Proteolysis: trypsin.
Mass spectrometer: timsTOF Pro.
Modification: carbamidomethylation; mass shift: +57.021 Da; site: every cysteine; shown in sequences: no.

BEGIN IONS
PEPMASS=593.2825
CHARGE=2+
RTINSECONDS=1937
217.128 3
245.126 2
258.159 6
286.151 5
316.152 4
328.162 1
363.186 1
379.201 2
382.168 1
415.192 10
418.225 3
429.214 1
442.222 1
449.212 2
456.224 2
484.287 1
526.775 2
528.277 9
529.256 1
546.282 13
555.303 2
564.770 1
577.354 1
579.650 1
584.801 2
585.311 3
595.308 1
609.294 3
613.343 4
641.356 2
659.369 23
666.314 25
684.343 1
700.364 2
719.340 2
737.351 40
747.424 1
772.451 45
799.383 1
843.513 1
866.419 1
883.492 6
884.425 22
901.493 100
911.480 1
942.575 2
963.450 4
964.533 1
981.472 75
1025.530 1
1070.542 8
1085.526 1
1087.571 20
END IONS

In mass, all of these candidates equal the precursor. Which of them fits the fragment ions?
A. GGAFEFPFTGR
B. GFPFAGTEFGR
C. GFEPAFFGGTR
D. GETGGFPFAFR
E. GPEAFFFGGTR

It's B: GFPFAGTEFGR. For the b and y ions, the match counts are 1 for A, 7 for B, 3 for C, 1 for D and 2 for E.

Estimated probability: 99%
Peaks accounted for:
379.20	y3
449.21	b4
564.77	y10²⁺
609.29	y5
666.31	y6
719.34	y7-H2O
737.35	y7
866.42	y8-H2O
884.43	y8
963.45	y9-H2O
981.47	y9
Likely co-fragmented peptide: VWELLQEAAK (2+), giving b2 286.15, b3 415.19, y4 418.23, b4 528.28, y5 546.28, b5 641.36, y6 659.37, y7 772.45, y8 901.49, y9 1087.57